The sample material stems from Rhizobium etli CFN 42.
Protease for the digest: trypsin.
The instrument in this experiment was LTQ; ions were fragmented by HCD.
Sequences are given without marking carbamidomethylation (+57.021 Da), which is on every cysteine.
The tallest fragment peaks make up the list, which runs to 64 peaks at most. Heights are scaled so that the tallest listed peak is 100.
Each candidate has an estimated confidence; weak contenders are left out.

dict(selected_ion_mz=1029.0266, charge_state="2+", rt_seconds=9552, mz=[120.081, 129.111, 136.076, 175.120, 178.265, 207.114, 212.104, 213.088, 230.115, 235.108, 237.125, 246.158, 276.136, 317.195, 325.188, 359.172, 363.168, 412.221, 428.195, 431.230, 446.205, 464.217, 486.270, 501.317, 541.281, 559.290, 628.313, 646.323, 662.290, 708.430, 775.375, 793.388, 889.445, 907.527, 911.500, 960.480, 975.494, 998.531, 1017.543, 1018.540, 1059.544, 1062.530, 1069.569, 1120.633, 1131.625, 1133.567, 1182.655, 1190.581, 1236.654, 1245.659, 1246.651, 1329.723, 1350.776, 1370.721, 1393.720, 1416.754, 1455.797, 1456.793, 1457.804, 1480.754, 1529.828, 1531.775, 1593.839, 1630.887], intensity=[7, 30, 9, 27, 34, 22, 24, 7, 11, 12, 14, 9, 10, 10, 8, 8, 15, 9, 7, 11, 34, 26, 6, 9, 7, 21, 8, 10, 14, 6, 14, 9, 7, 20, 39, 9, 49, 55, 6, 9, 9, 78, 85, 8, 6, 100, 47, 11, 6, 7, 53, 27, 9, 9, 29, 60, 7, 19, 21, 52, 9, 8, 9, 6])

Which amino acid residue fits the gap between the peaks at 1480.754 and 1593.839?
The difference is 113.085, which corresponds to leucine or isoleucine (L/I), residue mass 113.084.

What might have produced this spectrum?
SFQTLSFIASPTM[Oxidation]EALAAR, very high, 99%

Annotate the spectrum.
Imm-F 120.081
y1 175.120
a2 207.114
internal QT-H2O 212.104
internal QT 230.115
b2 235.108
y2 246.158
internal FQ 276.136
y3 317.195
b3 363.168
b4-H2O 446.205
b4 464.217
y5 501.317
b5-H2O 559.290
b6-H2O 646.323
b7-H2O 793.388
y9-CH4SO 911.500
y9 975.494
y10-CH4SO 998.531
y10 1062.530
y11-CH4SO 1069.569
y11 1133.567
y12-CH4SO 1182.655
y12 1246.651
y13-CH4SO 1329.723
y13 1393.720
y14-CH4SO 1416.754
y14 1480.754
y15 1593.839
y16-CH4SO 1630.887

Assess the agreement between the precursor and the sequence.
Since the calculated m/z is 1029.0222, the error works out to +4.2 ppm.

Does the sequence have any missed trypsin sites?
There are none.

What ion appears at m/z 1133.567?
m/z: 1133.567 | Ion: y11 | Description: the last 11 residues (ASPTMEALAAR), charge 1+